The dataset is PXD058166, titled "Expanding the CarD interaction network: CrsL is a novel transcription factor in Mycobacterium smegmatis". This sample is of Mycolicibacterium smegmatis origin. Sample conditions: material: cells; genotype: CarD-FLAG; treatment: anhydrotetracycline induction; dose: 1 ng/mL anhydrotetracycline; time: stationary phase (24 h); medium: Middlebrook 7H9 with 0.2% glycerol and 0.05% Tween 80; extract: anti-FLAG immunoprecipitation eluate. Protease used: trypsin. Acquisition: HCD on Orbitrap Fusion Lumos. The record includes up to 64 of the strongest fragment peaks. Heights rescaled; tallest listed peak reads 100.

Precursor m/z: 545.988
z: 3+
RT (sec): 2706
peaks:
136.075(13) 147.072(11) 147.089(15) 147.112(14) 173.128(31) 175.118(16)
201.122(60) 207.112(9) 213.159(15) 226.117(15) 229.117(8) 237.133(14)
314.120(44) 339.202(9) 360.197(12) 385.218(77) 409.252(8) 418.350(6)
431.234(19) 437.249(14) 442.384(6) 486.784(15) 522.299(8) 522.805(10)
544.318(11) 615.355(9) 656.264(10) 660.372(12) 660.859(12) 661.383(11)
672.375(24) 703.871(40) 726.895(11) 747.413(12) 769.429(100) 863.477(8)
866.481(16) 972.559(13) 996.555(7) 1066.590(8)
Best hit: VLIVGSAGAVPGALAGQR
How sure: secure, 99%
Not ruled out: none in contention
PTMs: none
Chemical formula: C72H126N22O21
Theoretical neutral mass: 1634.9468 Da
Explained intensity: 42%
Backbone bonds with an ion: 9 of 17
From protein: Metallo-beta-lactamase superfamily protein (MSMEG_6071, A0R555)
Residues: 197-214
Neutral mass: 1634.942 Da
Order taken from the database: V1-L2, I3-A7, G8-V10, G16-Q17
Fragment matches: 175.118 y1, 213.159 b2, 226.117 internal PGA, 339.202 internal PGAL, 360.197 y3, 385.218 y8++, 431.234 y4, 544.318 y5, 615.355 y6, 672.375 y7, 769.429 y8, 996.555 y11